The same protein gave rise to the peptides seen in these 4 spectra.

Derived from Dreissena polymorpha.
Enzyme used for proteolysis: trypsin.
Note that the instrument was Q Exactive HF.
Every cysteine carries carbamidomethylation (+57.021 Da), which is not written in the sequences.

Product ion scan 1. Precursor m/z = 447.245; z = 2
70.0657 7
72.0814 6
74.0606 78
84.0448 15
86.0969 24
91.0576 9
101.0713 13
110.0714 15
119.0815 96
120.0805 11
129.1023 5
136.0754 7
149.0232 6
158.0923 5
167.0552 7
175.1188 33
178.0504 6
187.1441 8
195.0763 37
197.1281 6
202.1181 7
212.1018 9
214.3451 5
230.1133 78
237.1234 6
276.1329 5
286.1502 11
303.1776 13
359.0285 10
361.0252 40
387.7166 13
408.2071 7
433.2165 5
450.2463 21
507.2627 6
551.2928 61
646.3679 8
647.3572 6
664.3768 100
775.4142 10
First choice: TQLTFQR
Match confidence: secure
Fragment matches:
74.0606	a1
84.0448	immonium Q-NH3
86.0969	immonium L/I
101.0713	immonium Q
120.0805	immonium F
158.0923	y1-NH3
175.1188	y1
202.1181	a2
212.1018	b2-H2O
230.1133	b2
276.1329	int FQ
286.1502	y2-NH3
303.1776	y2
387.7166	y6-H2O++
433.2165	y3-NH3
450.2463	y3
551.2928	y4
646.3679	y5-H2O
664.3768	y5
775.4142	y6-NH3

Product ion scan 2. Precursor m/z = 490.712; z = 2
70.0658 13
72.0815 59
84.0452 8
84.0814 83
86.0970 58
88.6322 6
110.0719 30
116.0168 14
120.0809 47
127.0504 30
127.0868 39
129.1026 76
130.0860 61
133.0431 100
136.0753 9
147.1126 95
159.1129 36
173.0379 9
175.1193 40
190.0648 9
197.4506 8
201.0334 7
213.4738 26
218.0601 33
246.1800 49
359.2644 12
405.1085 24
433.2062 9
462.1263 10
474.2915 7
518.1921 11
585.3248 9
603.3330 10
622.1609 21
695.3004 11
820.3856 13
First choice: CGCEDIVK
Match confidence: secure
Fragment matches:
72.0815	immonium V
84.0452	immonium E-H2O
84.0814	immonium K-NH3
86.0970	immonium L/I
129.1026	y1-H2O
130.0860	y1-NH3
133.0431	a1
147.1126	y1
190.0648	a2
218.0601	b2
246.1800	y2
359.2644	y3
405.1085	int CED
462.1263	int GCED
474.2915	y4
518.1921	int CEDI
585.3248	y5-H2O
603.3330	y5
622.1609	b5
820.3856	y7

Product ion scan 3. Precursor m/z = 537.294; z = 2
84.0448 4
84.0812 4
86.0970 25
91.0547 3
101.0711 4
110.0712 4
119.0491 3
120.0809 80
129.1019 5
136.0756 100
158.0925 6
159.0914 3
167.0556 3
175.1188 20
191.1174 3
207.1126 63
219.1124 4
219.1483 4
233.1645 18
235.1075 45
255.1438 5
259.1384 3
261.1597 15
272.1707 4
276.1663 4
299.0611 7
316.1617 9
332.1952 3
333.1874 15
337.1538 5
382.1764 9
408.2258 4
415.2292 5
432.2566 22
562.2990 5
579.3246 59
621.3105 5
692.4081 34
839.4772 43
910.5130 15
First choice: YAFLFVGTR
Match confidence: secure
Fragment matches:
86.0970	immonium L/I
120.0809	immonium F
136.0756	immonium Y
158.0925	y1-NH3
175.1188	y1
191.1174	int AF-CO
207.1126	a2
219.1124	int AF
233.1645	int FL-CO
235.1075	b2
259.1384	y2-NH3
261.1597	int FL
276.1663	y2
316.1617	y3-NH3
332.1952	int AFL
333.1874	y3
382.1764	b3
408.2258	int FLF
415.2292	y4-NH3
432.2566	y4
562.2990	y5-NH3
579.3246	y5
692.4081	y6
839.4772	y7
910.5130	y8

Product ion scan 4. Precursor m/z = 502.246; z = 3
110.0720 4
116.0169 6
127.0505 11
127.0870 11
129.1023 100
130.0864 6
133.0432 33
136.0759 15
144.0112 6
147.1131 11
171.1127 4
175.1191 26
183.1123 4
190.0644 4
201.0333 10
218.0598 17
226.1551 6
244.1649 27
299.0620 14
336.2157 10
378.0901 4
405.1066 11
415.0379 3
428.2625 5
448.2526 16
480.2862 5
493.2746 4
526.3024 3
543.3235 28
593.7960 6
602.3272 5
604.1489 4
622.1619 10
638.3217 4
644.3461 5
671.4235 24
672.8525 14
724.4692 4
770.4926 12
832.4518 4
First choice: CGCEDIVKGNKPK
Match confidence: secure
Fragment matches:
129.1023	y1-H2O
130.0864	y1-NH3
133.0432	a1
147.1131	y1
190.0644	a2
218.0598	b2
226.1551	y2-H2O
244.1649	y2
336.2157	y6++
378.0901	b3
405.1066	int CED
428.2625	int KGNK
526.3024	y5-NH3
543.3235	y5
604.1489	b5-H2O
622.1619	b5
644.3461	y11++
671.4235	y6
672.8525	y12++
770.4926	y7

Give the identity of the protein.
Peptidase metallopeptidase domain-containing protein (DPMN_064345, A0A9D4CDF6).

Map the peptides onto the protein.
CGCEDIVK (94-101), CGCEDIVKGNKPK (94-106), TQLTFQR (166-172), YAFLFVGTR (389-397).

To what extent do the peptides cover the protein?
Coverage = 29/533 residues = 5%.